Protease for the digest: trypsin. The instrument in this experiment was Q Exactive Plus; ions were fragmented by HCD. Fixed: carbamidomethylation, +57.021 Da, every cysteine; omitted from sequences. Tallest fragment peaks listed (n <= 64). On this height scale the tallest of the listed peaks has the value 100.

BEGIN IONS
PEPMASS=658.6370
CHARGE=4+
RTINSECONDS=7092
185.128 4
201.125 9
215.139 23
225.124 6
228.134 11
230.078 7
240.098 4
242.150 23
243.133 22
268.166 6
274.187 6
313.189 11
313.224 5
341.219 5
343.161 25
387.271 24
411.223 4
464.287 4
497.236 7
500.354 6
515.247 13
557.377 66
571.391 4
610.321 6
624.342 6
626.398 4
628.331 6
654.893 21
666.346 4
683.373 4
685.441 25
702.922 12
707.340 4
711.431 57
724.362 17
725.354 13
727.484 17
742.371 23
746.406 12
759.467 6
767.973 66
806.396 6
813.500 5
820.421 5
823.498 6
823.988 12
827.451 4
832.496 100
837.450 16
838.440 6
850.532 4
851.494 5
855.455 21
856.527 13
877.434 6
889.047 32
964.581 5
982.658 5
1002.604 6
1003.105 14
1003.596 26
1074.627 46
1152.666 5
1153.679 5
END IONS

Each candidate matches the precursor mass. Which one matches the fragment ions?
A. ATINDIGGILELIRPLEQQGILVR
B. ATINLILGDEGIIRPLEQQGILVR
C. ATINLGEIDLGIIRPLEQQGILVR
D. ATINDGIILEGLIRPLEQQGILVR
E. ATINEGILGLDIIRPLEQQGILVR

Answer: A
The b and y ions that match come to 17 for A, 11 for B, 10 for C, 11 for D and 10 for E.

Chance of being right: 99%
Fragment annotation: int TI = 215.139, int LE-H2O = 225.124, int IN = 228.134, int ND = 230.078, int LE = 243.133, b3-H2O = 268.166, y2 = 274.187, int IGGI = 341.219, int IND = 343.161, y3 = 387.271, b5-H2O = 497.236, y4 = 500.354, b5 = 515.247, y5 = 557.377, b6-H2O = 610.321, b6 = 628.331, y11^2 = 654.893, y6 = 685.441, y12-NH3^2 = 702.922, y12^2 = 711.431, b8-H2O = 724.362, b8-NH3 = 725.354, b8 = 742.371, y13-NH3^2 = 759.467, y13^2 = 767.973, y7 = 813.500, y14-H2O^2 = 823.498, y14-NH3^2 = 823.988, y14^2 = 832.496, b9-H2O = 837.450, b9-NH3 = 838.440, b9 = 855.455, y15^2 = 889.047, y18^2 = 1002.604, y10 = 1152.666, y10 iso1 = 1153.679